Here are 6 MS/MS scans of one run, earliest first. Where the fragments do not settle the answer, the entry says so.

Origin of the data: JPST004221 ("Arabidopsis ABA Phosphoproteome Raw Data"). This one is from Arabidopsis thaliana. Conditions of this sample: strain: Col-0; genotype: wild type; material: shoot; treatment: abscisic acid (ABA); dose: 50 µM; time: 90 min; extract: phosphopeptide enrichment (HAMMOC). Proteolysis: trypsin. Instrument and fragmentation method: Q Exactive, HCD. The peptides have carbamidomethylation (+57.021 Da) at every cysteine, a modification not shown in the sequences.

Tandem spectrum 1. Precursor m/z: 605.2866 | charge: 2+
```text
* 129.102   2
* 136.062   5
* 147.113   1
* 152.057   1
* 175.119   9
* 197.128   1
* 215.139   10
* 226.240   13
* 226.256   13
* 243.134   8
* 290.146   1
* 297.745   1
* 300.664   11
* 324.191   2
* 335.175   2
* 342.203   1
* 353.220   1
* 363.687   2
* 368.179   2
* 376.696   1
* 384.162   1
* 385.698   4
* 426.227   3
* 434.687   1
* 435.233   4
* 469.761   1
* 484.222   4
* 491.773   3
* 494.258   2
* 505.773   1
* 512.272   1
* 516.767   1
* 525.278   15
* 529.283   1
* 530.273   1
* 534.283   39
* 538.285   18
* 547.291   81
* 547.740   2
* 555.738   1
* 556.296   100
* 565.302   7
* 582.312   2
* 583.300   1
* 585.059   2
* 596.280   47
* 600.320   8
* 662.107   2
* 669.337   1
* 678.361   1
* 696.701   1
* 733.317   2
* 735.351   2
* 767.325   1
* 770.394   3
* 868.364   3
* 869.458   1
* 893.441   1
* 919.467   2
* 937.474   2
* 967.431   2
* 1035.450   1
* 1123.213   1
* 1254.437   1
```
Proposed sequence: EIVTS[Phospho]PGRDR (confidence 99%)
Molecular formula: C46H81N16O20P
Theoretical neutral mass: 1208.5551 Da
Backbone bonds with an ion: 6 of 9
Residues whose order the peaks leave open: E1-I2, P6-R8
Fragment ions:
```text
* 129.102   2 none
* 136.062   5 none
* 147.113   1 none
* 152.057   1 none
* 175.119   9 y1
* 197.128   1 none
* 215.139   10 a2
* 226.240   13 none
* 226.256   13 none
* 243.134   8 b2
* 290.146   1 y2
* 297.745   1 none
* 300.664   11 y5 2+
* 324.191   2 b3-H2O
* 335.175   2 y6-H3PO4 2+
* 342.203   1 b3
* 353.220   1 none
* 363.687   2 none
* 368.179   2 none
* 376.696   1 none
* 384.162   1 y6 2+
* 385.698   4 y7-H3PO4 2+
* 426.227   3 none
* 434.687   1 y7 2+
* 435.233   4 y8-H3PO4 2+
* 469.761   1 none
* 484.222   4 y8 2+
* 491.773   3 y9-H3PO4 2+
* 494.258   2 none
* 505.773   1 none
* 512.272   1 b5-H3PO4
* 516.767   1 none
* 525.278   15 none
* 529.283   1 none
* 530.273   1 none
* 534.283   39 none
* 538.285   18 none
* 547.291   81 none
* 547.740   2 none
* 555.738   1 none
* 556.296   100 precursor-H3PO4 2+
* 565.302   7 none
* 582.312   2 y5-H2O
* 583.300   1 y5-NH3
* 585.059   2 none
* 596.280   47 precursor-H2O 2+
* 600.320   8 y5
* 662.107   2 none
* 669.337   1 y6-H3PO4
* 678.361   1 none
* 696.701   1 none
* 733.317   2 none
* 735.351   2 none
* 767.325   1 y6
* 770.394   3 y7-H3PO4
* 868.364   3 y7
* 869.458   1 y8-H3PO4
* 893.441   1 none
* 919.467   2 none
* 937.474   2 b9-H3PO4
* 967.431   2 y8
* 1035.450   1 b9
* 1123.213   1 none
* 1254.437   1 none
```

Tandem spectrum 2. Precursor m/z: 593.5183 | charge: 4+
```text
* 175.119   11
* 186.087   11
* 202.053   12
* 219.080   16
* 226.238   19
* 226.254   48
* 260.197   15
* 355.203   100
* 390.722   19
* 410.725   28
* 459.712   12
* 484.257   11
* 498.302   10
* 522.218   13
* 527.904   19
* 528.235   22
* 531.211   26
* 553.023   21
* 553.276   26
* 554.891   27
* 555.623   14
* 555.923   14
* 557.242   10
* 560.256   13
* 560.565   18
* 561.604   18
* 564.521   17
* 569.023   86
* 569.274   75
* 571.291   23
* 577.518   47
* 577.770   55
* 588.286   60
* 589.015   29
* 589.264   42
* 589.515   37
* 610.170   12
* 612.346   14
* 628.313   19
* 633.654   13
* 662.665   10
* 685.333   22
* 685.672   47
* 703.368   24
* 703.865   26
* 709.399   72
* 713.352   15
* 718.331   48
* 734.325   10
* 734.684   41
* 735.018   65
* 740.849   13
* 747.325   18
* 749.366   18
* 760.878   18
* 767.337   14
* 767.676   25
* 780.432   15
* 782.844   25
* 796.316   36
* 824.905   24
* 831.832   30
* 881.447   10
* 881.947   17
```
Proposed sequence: AM[Oxidation]S[Phospho]SHLQDNREPEAPNTHLK (confidence 60%) / AM[Oxidation]SS[Phospho]HLQDNREPEAPNTHLK (confidence 35%)
Positional isomers that this scan does not fully resolve.
Fragment ions under the best match:
```text
* 175.119   11 none
* 186.087   11 none
* 202.053   12 none
* 219.080   16 b2
* 226.238   19 none
* 226.254   48 none
* 260.197   15 y2
* 355.203   100 y6 2+
* 390.722   19 y7 2+
* 410.725   28 none
* 459.712   12 none
* 484.257   11 none
* 498.302   10 y4
* 522.218   13 none
* 527.904   19 none
* 528.235   22 none
* 531.211   26 b13 3+
* 553.023   21 none
* 553.276   26 none
* 554.891   27 b14 3+
* 555.623   14 none
* 555.923   14 none
* 557.242   10 none
* 560.256   13 none
* 560.565   18 none
* 561.604   18 none
* 564.521   17 none
* 569.023   86 precursor-H3PO4 4+
* 569.274   75 precursor-H3PO4 4+ M+1
* 571.291   23 none
* 577.518   47 precursor-CH4SO 4+
* 577.770   55 precursor-CH4SO 4+ M+1
* 588.286   60 none
* 589.015   29 precursor-H2O 4+
* 589.264   42 precursor-NH3 4+
* 589.515   37 precursor-NH3 4+ M+1
* 610.170   12 b5
* 612.346   14 y5
* 628.313   19 none
* 633.654   13 y16 3+
* 662.665   10 y17 3+
* 685.333   22 none
* 685.672   47 none
* 703.368   24 y12 2+
* 703.865   26 y12 2+ M+1
* 709.399   72 y6
* 713.352   15 none
* 718.331   48 y18 3+
* 734.325   10 none
* 734.684   41 none
* 735.018   65 none
* 740.849   13 none
* 747.325   18 b13-H3PO4 2+
* 749.366   18 none
* 760.878   18 y13 2+
* 767.337   14 y19 3+
* 767.676   25 y19 3+ M+1
* 780.432   15 y7
* 782.844   25 b14-H3PO4 2+
* 796.316   36 b13 2+
* 824.905   24 y14 2+
* 831.832   30 b14 2+
* 881.447   10 y15 2+
* 881.947   17 y15 2+ M+1
```

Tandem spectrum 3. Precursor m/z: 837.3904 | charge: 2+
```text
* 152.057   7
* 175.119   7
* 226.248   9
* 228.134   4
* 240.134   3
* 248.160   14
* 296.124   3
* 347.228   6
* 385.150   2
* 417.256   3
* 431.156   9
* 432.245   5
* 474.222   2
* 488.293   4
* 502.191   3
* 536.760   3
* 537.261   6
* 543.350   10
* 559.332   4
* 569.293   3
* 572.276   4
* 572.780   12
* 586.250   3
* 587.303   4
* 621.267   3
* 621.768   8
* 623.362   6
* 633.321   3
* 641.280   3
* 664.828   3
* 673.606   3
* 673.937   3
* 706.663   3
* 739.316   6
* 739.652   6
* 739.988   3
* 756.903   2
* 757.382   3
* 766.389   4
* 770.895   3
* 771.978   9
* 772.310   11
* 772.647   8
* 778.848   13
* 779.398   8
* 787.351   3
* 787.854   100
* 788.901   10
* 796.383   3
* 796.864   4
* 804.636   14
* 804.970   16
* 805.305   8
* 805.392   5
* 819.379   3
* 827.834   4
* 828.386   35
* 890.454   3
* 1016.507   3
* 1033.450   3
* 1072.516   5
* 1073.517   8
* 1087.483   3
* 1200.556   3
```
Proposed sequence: ESEKIEM[Oxidation]TS[Phospho]PVVTK (confidence 80%) / ESEKIEM[Oxidation]T[Phospho]SPVVTK (confidence 10%)
Positional isomers that this scan does not fully resolve.
Fragment ions under the best match:
```text
* 152.057   7 none
* 175.119   7 none
* 226.248   9 none
* 228.134   4 none
* 240.134   3 none
* 248.160   14 y2
* 296.124   3 none
* 347.228   6 y3
* 385.150   2 none
* 417.256   3 none
* 431.156   9 none
* 432.245   5 none
* 474.222   2 b4
* 488.293   4 none
* 502.191   3 none
* 536.760   3 none
* 537.261   6 none
* 543.350   10 y5
* 559.332   4 none
* 569.293   3 b5-H2O
* 572.276   4 none
* 572.780   12 none
* 586.250   3 none
* 587.303   4 b5
* 621.267   3 none
* 621.768   8 none
* 623.362   6 none
* 633.321   3 none
* 641.280   3 none
* 664.828   3 y11 2+
* 673.606   3 none
* 673.937   3 none
* 706.663   3 none
* 739.316   6 none
* 739.652   6 none
* 739.988   3 none
* 756.903   2 none
* 757.382   3 none
* 766.389   4 none
* 770.895   3 none
* 771.978   9 none
* 772.310   11 none
* 772.647   8 none
* 778.848   13 none
* 779.398   8 none
* 787.351   3 none
* 787.854   100 none
* 788.901   10 none
* 796.383   3 none
* 796.864   4 none
* 804.636   14 none
* 804.970   16 none
* 805.305   8 none
* 805.392   5 precursor-CH4SO 2+
* 819.379   3 none
* 827.834   4 none
* 828.386   35 precursor-H2O 2+
* 890.454   3 none
* 1016.507   3 none
* 1033.450   3 b9-H3PO4
* 1072.516   5 none
* 1073.517   8 none
* 1087.483   3 y9
* 1200.556   3 y10
```

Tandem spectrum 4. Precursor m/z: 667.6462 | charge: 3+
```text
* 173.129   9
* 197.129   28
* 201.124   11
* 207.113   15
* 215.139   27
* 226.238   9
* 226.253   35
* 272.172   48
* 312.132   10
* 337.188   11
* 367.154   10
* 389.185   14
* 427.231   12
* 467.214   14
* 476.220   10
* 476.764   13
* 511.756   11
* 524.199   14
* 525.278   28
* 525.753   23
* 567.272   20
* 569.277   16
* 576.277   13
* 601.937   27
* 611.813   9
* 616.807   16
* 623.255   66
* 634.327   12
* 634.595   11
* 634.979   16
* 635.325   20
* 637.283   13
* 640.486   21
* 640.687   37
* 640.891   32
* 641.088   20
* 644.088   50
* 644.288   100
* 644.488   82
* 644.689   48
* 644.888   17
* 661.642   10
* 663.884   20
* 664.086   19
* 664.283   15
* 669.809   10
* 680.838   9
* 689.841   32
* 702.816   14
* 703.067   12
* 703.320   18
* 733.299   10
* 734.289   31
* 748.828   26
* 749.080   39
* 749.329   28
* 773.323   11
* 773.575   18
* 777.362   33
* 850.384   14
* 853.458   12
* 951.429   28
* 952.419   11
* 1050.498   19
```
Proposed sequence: SDRKS[Phospho]PTVVTVQPSS[Phospho]PR (confidence 45%) / S[Phospho]DRKSPTVVTVQPSS[Phospho]PR (confidence 30%) / SDRKSPT[Phospho]VVTVQPSS[Phospho]PR (confidence 10%)
Positional isomers that this scan does not fully resolve.
Fragment ions under the best match:
```text
* 173.129   9 none
* 197.129   28 none
* 201.124   11 none
* 207.113   15 none
* 215.139   27 none
* 226.238   9 none
* 226.253   35 none
* 272.172   48 y2
* 312.132   10 y5 2+
* 337.188   11 none
* 367.154   10 b6-H2O 2+
* 389.185   14 none
* 427.231   12 b8-H3PO4 2+
* 467.214   14 b8-H2O 2+
* 476.220   10 b8 2+
* 476.764   13 b9-H3PO4 2+
* 511.756   11 none
* 524.199   14 none
* 525.278   28 y5-H3PO4
* 525.753   23 b9 2+
* 567.272   20 b10-H2O 2+
* 569.277   16 none
* 576.277   13 b10 2+
* 601.937   27 none
* 611.813   9 none
* 616.807   16 b11-H2O 2+
* 623.255   66 y5
* 634.327   12 none
* 634.595   11 none
* 634.979   16 none
* 635.325   20 none
* 637.283   13 none
* 640.486   21 none
* 640.687   37 none
* 640.891   32 none
* 641.088   20 none
* 644.088   50 none
* 644.288   100 none
* 644.488   82 none
* 644.689   48 none
* 644.888   17 none
* 661.642   10 precursor-H2O 3+
* 663.884   20 none
* 664.086   19 none
* 664.283   15 none
* 669.809   10 none
* 680.838   9 b12-H2O 2+
* 689.841   32 b12 2+
* 702.816   14 none
* 703.067   12 none
* 703.320   18 none
* 733.299   10 b6-H2O
* 734.289   31 b6-NH3
* 748.828   26 y13-H2O 2+
* 749.080   39 none
* 749.329   28 y13-NH3 2+
* 773.323   11 none
* 773.575   18 none
* 777.362   33 none
* 850.384   14 y7
* 853.458   12 b8-H3PO4
* 951.429   28 b8
* 952.419   11 none
* 1050.498   19 b9
```

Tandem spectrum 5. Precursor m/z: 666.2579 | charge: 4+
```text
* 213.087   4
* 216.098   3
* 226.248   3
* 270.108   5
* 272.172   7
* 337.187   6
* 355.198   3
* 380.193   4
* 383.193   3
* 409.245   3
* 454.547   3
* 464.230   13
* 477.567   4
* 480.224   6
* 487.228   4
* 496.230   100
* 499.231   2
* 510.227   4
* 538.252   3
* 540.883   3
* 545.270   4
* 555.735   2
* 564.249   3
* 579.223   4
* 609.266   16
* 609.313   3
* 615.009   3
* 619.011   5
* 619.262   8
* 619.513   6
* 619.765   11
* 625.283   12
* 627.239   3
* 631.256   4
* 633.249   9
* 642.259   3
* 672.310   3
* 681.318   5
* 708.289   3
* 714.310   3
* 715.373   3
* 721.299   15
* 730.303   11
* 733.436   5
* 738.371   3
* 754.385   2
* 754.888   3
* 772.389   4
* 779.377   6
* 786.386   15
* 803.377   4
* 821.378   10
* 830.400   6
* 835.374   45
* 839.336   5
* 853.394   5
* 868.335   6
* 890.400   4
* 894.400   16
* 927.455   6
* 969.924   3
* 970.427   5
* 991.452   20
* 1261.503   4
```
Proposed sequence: RDLSHPEDCQCS[Phospho]DEDISFDEK (confidence 90%)
Molecular formula: C103H157N30O47PS2
Theoretical neutral mass: 2660.9996 Da
Backbone bonds with an ion: 7 of 20
Residues whose order the peaks leave open: R1-H5, P6-C9, C11-E14, F18-K21
Fragment ions:
```text
* 213.087   4 none
* 216.098   3 none
* 226.248   3 none
* 270.108   5 none
* 272.172   7 none
* 337.187   6 none
* 355.198   3 none
* 380.193   4 none
* 383.193   3 none
* 409.245   3 none
* 454.547   3 none
* 464.230   13 none
* 477.567   4 none
* 480.224   6 none
* 487.228   4 none
* 496.230   100 none
* 499.231   2 none
* 510.227   4 none
* 538.252   3 y4
* 540.883   3 none
* 545.270   4 none
* 555.735   2 b9 2+
* 564.249   3 none
* 579.223   4 none
* 609.266   16 none
* 609.313   3 b5
* 615.009   3 none
* 619.011   5 none
* 619.262   8 none
* 619.513   6 none
* 619.765   11 b10 2+
* 625.283   12 y5
* 627.239   3 none
* 631.256   4 none
* 633.249   9 none
* 642.259   3 none
* 672.310   3 none
* 681.318   5 none
* 708.289   3 none
* 714.310   3 none
* 715.373   3 none
* 721.299   15 none
* 730.303   11 none
* 733.436   5 none
* 738.371   3 y6
* 754.385   2 none
* 754.888   3 none
* 772.389   4 none
* 779.377   6 none
* 786.386   15 none
* 803.377   4 none
* 821.378   10 none
* 830.400   6 none
* 835.374   45 none
* 839.336   5 none
* 853.394   5 y7
* 868.335   6 none
* 890.400   4 none
* 894.400   16 none
* 927.455   6 none
* 969.924   3 none
* 970.427   5 none
* 991.452   20 none
* 1261.503   4 none
```

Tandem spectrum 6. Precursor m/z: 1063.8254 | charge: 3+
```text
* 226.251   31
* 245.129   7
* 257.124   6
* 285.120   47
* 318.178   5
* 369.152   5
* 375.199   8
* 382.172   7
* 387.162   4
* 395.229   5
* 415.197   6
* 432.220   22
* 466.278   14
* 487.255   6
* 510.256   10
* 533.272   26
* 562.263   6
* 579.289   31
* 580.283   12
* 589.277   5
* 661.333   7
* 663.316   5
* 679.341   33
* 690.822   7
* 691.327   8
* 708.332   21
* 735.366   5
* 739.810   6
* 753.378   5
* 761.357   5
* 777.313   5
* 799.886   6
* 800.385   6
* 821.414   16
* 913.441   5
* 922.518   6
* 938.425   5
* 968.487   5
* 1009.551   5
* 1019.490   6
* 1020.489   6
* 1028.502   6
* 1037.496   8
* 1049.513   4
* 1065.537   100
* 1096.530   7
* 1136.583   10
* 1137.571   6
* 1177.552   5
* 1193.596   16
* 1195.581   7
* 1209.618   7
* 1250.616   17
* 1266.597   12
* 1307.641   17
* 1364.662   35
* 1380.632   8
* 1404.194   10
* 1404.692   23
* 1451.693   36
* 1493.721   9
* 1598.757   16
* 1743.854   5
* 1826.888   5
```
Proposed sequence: S[Phospho]GSAPPTVDGSVSAAGGLFSGGGGAPFLEFGGGNK (confidence 45%) / SGS[Phospho]APPTVDGSVSAAGGLFSGGGGAPFLEFGGGNK (confidence 40%)
Positional isomers that this scan does not fully resolve.
Fragment ions under the best match:
```text
* 226.251   31 none
* 245.129   7 internal PF
* 257.124   6 internal AAGG
* 285.120   47 b4-H3PO4
* 318.178   5 y3
* 369.152   5 none
* 375.199   8 y4
* 382.172   7 b5-H3PO4
* 387.162   4 none
* 395.229   5 internal PPTV
* 415.197   6 y5-NH3
* 432.220   22 y5
* 466.278   14 none
* 487.255   6 internal PFLE
* 510.256   10 internal PPTVD
* 533.272   26 y10 2+
* 562.263   6 y6-NH3
* 579.289   31 y6
* 580.283   12 none
* 589.277   5 none
* 661.333   7 none
* 663.316   5 none
* 679.341   33 b8-H3PO4
* 690.822   7 none
* 691.327   8 none
* 708.332   21 y7
* 735.366   5 none
* 739.810   6 none
* 753.378   5 none
* 761.357   5 none
* 777.313   5 b8
* 799.886   6 y17 2+
* 800.385   6 y17 2+ M+1
* 821.414   16 y8
* 913.441   5 y20 2+
* 922.518   6 none
* 938.425   5 b11-H3PO4
* 968.487   5 y9
* 1009.551   5 none
* 1019.490   6 y23-NH3 2+
* 1020.489   6 none
* 1028.502   6 none
* 1037.496   8 b12-H3PO4
* 1049.513   4 none
* 1065.537   100 y10
* 1096.530   7 none
* 1136.583   10 y11
* 1137.571   6 none
* 1177.552   5 none
* 1193.596   16 y12
* 1195.581   7 none
* 1209.618   7 none
* 1250.616   17 y13
* 1266.597   12 b15-H3PO4
* 1307.641   17 y14
* 1364.662   35 y15
* 1380.632   8 b17-H3PO4
* 1404.194   10 y31 2+
* 1404.692   23 y31 2+ M+1
* 1451.693   36 y16
* 1493.721   9 b18-H3PO4
* 1598.757   16 y17
* 1743.854   5 none
* 1826.888   5 none
```